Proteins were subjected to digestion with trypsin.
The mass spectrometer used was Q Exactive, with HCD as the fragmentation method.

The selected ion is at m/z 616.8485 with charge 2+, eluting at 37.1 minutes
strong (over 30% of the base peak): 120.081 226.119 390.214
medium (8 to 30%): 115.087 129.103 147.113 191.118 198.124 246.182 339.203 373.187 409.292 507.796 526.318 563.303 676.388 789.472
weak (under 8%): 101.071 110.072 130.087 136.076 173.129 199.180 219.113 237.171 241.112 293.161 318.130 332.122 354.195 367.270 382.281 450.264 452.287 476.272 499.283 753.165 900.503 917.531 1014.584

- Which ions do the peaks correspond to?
  101.071 is imm Q, 120.081 is imm F, 129.103 is y1-18, 130.087 is y1-17, 147.113 is y1, 191.118 is a2, 219.113 is b2, 246.182 is y2, 318.130 is int STE, 339.203 is int PQI, 450.264 is y8-18(2+), 452.287 is int PQIL, 476.272 is y4, 499.283 is y9-17(2+), 507.796 is y9(2+), 563.303 is y5, 676.388 is y6, 789.472 is y7, 900.503 is y8-17, 917.531 is y8, 1014.584 is y9

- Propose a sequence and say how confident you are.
  1) FAPQILSTEVK, 99%